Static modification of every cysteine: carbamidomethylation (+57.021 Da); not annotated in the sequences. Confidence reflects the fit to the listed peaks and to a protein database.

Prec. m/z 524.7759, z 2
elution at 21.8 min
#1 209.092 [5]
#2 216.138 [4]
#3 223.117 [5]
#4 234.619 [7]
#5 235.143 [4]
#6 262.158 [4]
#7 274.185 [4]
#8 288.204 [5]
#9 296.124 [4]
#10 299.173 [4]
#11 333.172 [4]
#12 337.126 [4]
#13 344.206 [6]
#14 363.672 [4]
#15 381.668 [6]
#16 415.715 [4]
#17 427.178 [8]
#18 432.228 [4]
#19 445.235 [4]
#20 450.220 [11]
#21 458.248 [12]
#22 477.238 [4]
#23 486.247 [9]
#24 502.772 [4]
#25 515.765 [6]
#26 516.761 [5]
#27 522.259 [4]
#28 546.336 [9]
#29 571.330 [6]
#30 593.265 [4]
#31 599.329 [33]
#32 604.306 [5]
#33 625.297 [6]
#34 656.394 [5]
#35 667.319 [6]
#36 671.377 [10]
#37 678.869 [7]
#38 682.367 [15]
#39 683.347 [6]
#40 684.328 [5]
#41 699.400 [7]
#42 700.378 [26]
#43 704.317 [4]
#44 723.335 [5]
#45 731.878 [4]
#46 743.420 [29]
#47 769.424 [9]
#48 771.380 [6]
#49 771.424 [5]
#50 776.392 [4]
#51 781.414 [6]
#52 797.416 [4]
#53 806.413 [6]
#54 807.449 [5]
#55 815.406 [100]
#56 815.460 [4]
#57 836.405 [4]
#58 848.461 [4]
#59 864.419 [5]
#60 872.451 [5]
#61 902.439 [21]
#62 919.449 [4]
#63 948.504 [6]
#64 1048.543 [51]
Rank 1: (-17.03)-QRAFITDSK, 0.98
Precursor mass error: +2.2 ppm
Matched intensity: 52%
Organism: Escherichia coli
Stretches of unproven order: Q1-R2, A3-F4
Identified fragments: 234.62 b4-H2O 2+, 450.22 y4, 458.25 a4, 477.24 int(FITD), 486.25 b4, 515.77 precursor-H2O 2+, 599.33 b5, 682.37 b6-H2O, 683.35 b6-NH3, 700.38 b6, 781.41 y7, 815.41 b7, 902.44 b8, 1048.54 precursor

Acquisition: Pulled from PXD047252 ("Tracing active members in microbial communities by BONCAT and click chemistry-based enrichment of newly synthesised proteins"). The study's record names Saccharomyces cerevisiae and Escherichia coli str. K-12 substr. W3110. Conditions of this sample: extract: newly synthesised protein eluate (amino acid-blocked streptavidin beads). The sample was digested using trypsin. Mass spectrometer used: Bruker Daltonics timsTOF series.